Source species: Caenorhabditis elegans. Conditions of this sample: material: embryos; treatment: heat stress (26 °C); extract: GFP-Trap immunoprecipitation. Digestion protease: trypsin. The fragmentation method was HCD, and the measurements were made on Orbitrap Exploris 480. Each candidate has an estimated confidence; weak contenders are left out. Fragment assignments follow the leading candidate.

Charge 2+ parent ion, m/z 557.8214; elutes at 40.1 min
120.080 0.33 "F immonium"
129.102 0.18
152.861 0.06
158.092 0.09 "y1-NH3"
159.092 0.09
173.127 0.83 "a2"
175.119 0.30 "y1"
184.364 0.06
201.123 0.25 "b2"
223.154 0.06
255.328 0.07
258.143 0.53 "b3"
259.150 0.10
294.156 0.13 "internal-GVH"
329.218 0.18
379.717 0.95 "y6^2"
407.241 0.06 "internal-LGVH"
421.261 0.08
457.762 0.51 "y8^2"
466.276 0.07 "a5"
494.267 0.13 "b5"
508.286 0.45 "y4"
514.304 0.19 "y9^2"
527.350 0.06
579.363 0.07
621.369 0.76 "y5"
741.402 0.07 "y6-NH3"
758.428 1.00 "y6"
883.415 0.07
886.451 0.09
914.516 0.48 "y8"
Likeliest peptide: SLGVHLSFVR
Conf.: 99%
Mods: none
Chemical formula: C51H83N15O13
Matched intensity: 86%
Cleavages seen: 7 of 9
Taxon: Caenorhabditis elegans